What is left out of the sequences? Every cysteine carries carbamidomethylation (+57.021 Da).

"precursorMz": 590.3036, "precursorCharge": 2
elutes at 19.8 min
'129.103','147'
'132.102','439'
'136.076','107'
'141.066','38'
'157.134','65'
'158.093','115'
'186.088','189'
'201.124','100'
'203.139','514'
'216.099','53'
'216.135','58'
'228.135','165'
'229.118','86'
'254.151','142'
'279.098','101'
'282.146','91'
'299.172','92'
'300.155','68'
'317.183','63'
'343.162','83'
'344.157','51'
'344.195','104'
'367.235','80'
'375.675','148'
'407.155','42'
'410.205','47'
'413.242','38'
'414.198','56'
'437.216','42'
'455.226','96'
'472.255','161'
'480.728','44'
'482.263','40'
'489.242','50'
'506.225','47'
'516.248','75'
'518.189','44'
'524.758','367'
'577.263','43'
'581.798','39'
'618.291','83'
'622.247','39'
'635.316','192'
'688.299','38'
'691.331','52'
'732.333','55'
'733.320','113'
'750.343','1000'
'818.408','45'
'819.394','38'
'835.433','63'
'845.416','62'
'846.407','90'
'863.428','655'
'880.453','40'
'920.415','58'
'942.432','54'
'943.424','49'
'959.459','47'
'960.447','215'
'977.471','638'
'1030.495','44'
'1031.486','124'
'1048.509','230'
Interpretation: KSQQYDLNAL 99%
Modified residues: none | Elemental formula: C51H82N14O18 | Calculated monoisotopic mass: 1178.5932 Da | Error: -0.4 ppm | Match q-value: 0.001
Peak annotations:
| m/z | ion |
|---|---|
| 750.343 | b6 |
| 863.428 | b7 |
| 977.471 | b8 |
| 203.139 | y2 |
| 132.102 | y1 |
| 524.758 | b9(2+) |
| 1048.509 | b9 |
| 960.447 | b8-NH3 |
| 635.316 | b5 |
| 186.088 | internal NA |
| 228.135 | internal LN |
| 472.255 | b4 |
| 375.675 | b6(2+) |
| 1031.486 | b9-NH3 |
| 158.093 | internal NA-CO |
| 733.320 | b6-NH3 |
| 136.076 | immonium Y |
| 344.195 | b3 |
| 279.098 | internal YD |
| 201.124 | internal DL-CO |
| 455.226 | b4-NH3 |
| 299.172 | y3-H2O |
| 846.407 | b7-NH3 |
| 229.118 | internal DL |
| 618.291 | b5-NH3 |
| 343.162 | internal DLN |
| 516.248 | b9-NH3(2+) |
| 300.155 | y3-NH3 |
| 317.183 | y3 |
| 835.433 | a7 |
| 845.416 | b7-H2O |
| 216.135 | b2 |
| 414.198 | internal DLNA |
| 732.333 | b6-H2O |
| 216.099 | internal SQ |
| 691.331 | y6-NH3 |
| 344.157 | internal SQQ |
| 489.242 | b8(2+) |
| 959.459 | b8-H2O |
| 506.225 | internal YDLN |
| 818.408 | y7-H2O |
| 1030.495 | b9-H2O |
| 480.728 | b8-NH3(2+) |
| 407.155 | internal QYD |
| 581.798 | precursor-NH3(2+) |
| 413.242 | y4-NH3 |
| 819.394 | y7-NH3 |

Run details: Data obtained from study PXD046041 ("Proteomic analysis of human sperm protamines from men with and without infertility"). Sample origin: Homo sapiens. The sample: material: sperm; extract: acid-extracted protamines, gel bands of protamine 1 and 2. Proteins were subjected to digestion with trypsin. The measurements were made on Orbitrap Fusion Lumos.